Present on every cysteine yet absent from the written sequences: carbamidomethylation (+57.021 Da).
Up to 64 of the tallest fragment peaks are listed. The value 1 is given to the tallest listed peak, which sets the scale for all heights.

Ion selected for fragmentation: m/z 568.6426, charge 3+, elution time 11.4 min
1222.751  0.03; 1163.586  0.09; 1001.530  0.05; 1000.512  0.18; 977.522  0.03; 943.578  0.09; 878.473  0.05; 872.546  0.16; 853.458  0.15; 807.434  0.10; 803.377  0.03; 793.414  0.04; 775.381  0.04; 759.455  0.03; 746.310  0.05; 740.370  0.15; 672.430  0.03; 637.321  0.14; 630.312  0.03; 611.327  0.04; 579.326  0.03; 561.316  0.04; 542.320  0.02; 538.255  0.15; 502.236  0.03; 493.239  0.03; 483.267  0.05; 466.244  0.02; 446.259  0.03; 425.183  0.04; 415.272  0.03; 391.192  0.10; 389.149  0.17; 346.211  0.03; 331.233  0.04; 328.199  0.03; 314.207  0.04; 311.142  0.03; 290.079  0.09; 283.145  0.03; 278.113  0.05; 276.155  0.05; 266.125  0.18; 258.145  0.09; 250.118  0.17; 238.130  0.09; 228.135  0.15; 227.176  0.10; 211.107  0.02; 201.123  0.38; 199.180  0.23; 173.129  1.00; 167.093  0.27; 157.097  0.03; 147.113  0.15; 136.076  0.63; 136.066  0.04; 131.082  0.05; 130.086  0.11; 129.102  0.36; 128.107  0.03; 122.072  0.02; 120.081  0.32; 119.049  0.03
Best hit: SLIINYFIEQHQAK (prob. 99%)
Modifications: none
Theoretical neutral mass: 1702.9043 Da
Matched intensity: 67%
Backbone bonds with an ion: 9 of 13
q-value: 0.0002
Neutral mass: 1702.906 Da
Order taken from the database: S1-L2, I4-N5, Y6-F7, Q12-A13
Peak annotations:
1222.751  0.03 [?]; 1163.586  0.09 [y9]; 1001.530  0.05 [?]; 1000.512  0.18 [?]; 977.522  0.03 [?]; 943.578  0.09 [?]; 878.473  0.05 [?]; 872.546  0.16 [?]; 853.458  0.15 [y7]; 807.434  0.10 [?]; 803.377  0.03 [?]; 793.414  0.04 [?]; 775.381  0.04 [?]; 759.455  0.03 [?]; 746.310  0.05 [?]; 740.370  0.15 [y6]; 672.430  0.03 [?]; 637.321  0.14 [?]; 630.312  0.03 [y10-H2O++]; 611.327  0.04 [y5]; 579.326  0.03 [?]; 561.316  0.04 [?]; 542.320  0.02 [?]; 538.255  0.15 [?]; 502.236  0.03 [?]; 493.239  0.03 [?]; 483.267  0.05 [y4]; 466.244  0.02 [y4-NH3]; 446.259  0.03 [?]; 425.183  0.04 [internal NYF]; 415.272  0.03 [?]; 391.192  0.10 [internal INY]; 389.149  0.17 [?]; 346.211  0.03 [y3]; 331.233  0.04 [?]; 328.199  0.03 [y3-H2O]; 314.207  0.04 [b3]; 311.142  0.03 [internal YF]; 290.079  0.09 [?]; 283.145  0.03 [internal YF-CO]; 278.113  0.05 [internal NY]; 276.155  0.05 [?]; 266.125  0.18 [internal QH]; 258.145  0.09 [?]; 250.118  0.17 [internal NY-CO]; 238.130  0.09 [internal QH-CO]; 228.135  0.15 [internal IN]; 227.176  0.10 [internal LI]; 211.107  0.02 [?]; 201.123  0.38 [b2]; 199.180  0.23 [internal LI-CO]; 173.129  1.00 [a2]; 167.093  0.27 [?]; 157.097  0.03 [?]; 147.113  0.15 [y1]; 136.076  0.63 [Y immonium]; 136.066  0.04 [?]; 131.082  0.05 [?]; 130.086  0.11 [y1-NH3]; 129.102  0.36 [y1-H2O]; 128.107  0.03 [?]; 122.072  0.02 [?]; 120.081  0.32 [F immonium]; 119.049  0.03 [?]

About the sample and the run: Sample conditions: organism: Helicobacter pylori. For digestion, trypsin was used.